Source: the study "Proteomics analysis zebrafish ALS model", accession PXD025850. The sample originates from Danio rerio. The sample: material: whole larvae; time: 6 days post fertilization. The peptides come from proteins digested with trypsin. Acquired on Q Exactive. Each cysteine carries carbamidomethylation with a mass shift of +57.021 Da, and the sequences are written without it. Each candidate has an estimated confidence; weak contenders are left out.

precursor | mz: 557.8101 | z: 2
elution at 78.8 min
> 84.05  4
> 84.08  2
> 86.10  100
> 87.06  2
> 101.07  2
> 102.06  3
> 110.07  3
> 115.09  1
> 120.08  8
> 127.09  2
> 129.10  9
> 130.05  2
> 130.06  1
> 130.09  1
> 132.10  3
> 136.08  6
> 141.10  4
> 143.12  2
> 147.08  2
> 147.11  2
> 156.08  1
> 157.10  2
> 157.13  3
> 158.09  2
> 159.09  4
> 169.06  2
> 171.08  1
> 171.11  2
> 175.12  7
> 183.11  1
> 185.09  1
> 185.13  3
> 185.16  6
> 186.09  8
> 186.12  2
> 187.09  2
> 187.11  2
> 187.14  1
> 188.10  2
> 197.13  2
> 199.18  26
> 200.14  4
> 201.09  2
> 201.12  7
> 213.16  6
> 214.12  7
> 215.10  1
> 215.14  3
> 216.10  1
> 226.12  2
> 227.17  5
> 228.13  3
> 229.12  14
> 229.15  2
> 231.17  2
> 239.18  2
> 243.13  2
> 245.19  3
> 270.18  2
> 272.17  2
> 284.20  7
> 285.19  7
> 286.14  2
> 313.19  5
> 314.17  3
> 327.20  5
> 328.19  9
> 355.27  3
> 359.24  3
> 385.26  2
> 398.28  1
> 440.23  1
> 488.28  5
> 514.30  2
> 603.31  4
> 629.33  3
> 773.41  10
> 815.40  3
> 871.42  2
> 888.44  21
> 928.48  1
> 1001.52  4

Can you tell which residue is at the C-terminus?
R (arginine).

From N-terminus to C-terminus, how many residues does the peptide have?
A total of 10 residues.

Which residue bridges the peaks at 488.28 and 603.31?
A difference of 115.03 is observed; it matches aspartate (D), residue mass 115.03.

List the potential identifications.
1. IIDGLDEALR, probability 99%

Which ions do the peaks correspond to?
Imm-E-18 84.05, Imm-L/I 86.10, Imm-E 102.06, internal GL-28 143.12, internal AL-28 157.13, y1-17 158.09, internal GL 171.11, y1 175.12, internal AL 185.13, a2 199.18, internal EA 201.09, internal ID-28 201.12, b2 227.17, internal ID 229.12, internal IDG 286.14, y3 359.24, y4 488.28, y5 603.31, y7 773.41, y8-17 871.42, y8 888.44, y9 1001.52
Likely co-fragmented peptide: ANLWDEPIR, 2+, precursor 557.29. Ions: b2 186.09, y3 385.26, y4 514.30, y5 629.33, y7 928.48